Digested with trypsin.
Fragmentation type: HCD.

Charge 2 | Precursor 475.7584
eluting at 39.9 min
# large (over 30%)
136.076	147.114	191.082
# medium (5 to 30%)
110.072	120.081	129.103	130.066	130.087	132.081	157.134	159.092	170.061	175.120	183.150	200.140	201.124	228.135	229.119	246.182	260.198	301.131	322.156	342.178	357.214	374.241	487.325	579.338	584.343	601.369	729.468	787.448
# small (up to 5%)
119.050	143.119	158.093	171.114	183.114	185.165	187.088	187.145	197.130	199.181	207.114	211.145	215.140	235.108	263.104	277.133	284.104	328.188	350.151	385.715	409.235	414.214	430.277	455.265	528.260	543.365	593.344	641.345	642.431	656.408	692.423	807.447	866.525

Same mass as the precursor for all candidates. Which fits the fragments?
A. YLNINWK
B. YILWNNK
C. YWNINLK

Best fit: C
The b and y ion matches total 2 for A, 2 for B and 7 for C.

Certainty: high
Fragment assignments: [(136.076, "Y immonium"), (147.114, "y(1)"), (601.369, "y(5)"), (129.103, "y(1)-H2O"), (159.092, "W immonium"), (322.156, "a(2)"), (228.135, "NI internal"), (374.241, "y(3)"), (130.087, "y(1)-NH3"), (787.448, "y(6)"), (342.178, "NIN internal"), (200.140, "NI-CO internal"), (260.198, "y(2)"), (487.325, "y(4)"), (584.343, "y(5)-NH3"), (301.131, "WN internal"), (357.214, "y(3)-NH3"), (385.715, "y(6)-NH3^2"), (350.151, "b(2)"), (455.265, "NINL internal"), (528.260, "WNIN internal"), (414.214, "WNI internal")]